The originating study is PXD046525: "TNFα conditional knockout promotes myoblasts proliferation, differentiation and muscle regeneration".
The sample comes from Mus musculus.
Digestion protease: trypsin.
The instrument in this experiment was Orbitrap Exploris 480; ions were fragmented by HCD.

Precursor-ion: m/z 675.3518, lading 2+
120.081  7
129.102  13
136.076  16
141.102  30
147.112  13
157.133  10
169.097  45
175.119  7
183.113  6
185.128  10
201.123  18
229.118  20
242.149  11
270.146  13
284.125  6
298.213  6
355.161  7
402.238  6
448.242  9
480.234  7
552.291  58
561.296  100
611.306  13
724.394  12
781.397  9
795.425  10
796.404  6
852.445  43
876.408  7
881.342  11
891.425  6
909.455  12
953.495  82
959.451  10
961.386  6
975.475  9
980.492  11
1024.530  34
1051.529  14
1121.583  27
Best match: LDPATGALYTAEK, very high
Mods: none; Monoisotopic mass: 1348.6874 Da; Precursor error: +1.2 ppm; Intensity explained: 80%; Backbone bonds with an ion: 9 of 12; Organism: Mus musculus
Fragment matches: 129.102 = y1-H2O, 136.076 = imm Y, 141.102 = int PA-CO, 147.112 = y1, 157.133 = int AL-CO, 169.097 = int PA, 185.128 = int AL, 201.123 = a2, 229.118 = b2, 242.149 = int GAL, 270.146 = int PAT, 284.125 = int DPA, 448.242 = y4, 552.291 = y11-H2O^2+, 561.296 = y11^2+, 611.306 = y5, 724.394 = y6, 795.425 = y7, 852.445 = y8, 953.495 = y9, 1024.530 = y10, 1121.583 = y11